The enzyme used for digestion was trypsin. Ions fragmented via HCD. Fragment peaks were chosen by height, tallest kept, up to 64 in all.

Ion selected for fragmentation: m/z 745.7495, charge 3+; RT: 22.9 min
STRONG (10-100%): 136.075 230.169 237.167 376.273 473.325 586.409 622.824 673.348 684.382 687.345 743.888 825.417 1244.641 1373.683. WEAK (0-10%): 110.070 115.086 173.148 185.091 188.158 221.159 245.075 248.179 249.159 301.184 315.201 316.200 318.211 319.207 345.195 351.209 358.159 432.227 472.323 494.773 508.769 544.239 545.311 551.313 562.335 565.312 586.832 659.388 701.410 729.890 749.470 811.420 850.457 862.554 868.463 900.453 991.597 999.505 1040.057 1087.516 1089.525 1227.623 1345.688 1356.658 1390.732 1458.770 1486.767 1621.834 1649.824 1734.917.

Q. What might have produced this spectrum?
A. [+229.1629]-DSLRPSMIDELYLPK[+229.1629]
Certainty: 99%

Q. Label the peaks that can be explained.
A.
y1 376.273
y2 473.325
y2^2+ 237.167
y3 586.409
y4 749.470
y5 862.554
y6 991.597
b1 345.195
b2 432.227
b3 545.311
b4 701.410
b4^2+ 351.209
b7^2+ 508.769
b8^2+ 565.312
b9 1244.641
b9^2+ 622.824
b10 1373.683
b10^2+ 687.345
b11 1486.767
b11^2+ 743.888
b12 1649.824
b12^2+ 825.417
b4-NH3 684.382
b6-NH3 868.463
b7-NH3 999.505
b9-NH3 1227.623
b10-NH3 1356.658
a10 1345.688
a11 1458.770
a12 1621.834
internal-PS 185.091
internal-DE 245.075
internal-IDE 358.159
internal-PSMID 544.239
immonium Y 136.075
intact tag 230.169

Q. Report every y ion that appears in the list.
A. y1, y2, y3, y4, y5 and y6.

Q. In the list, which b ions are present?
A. b1, b2, b3, b4, b7, b8, b9, b10, b11 and b12.

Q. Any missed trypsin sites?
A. Missed cleavages: none.

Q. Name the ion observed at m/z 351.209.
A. That's b4^2+ at m/z 351.209, in other words the first 4 residues (DSLR), charge 2+.